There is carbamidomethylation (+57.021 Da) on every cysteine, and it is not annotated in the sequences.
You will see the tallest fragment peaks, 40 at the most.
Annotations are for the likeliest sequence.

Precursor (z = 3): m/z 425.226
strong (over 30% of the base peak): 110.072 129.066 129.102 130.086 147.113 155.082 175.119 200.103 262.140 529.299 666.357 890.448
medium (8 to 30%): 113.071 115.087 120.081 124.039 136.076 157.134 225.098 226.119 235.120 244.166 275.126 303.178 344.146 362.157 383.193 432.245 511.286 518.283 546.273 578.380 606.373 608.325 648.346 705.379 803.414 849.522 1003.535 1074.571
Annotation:
- 175.119: y1
- 890.448: y8
- 1003.535: y9
- 1074.571: y10
- 200.103: b2
Putative peptide: QAALNSAWSGLR
Probability: 90%
PTMs: none
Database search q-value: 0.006
Protein match: Spectrin beta chain (LOC113495669, A0A7E5VQ84)
Organism: Trichoplusia ni
Neutral mass: 1272.656 Da
Residues the ladder does not order: Q1-A2, N5-L11

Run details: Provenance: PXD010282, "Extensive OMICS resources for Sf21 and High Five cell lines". Species listed for the study: Spodoptera frugiperda and Trichoplusia ni. Sample conditions: strain: Sf21; material: cells; extract: tryptic peptides, high pH reversed-phase prefractionated; method: MaxQuant Andromeda peak list, HCD FTMS. enzyme=trypsin. Fragment m/z values are singly charged equivalents where a charge could be assigned, and as recorded otherwise.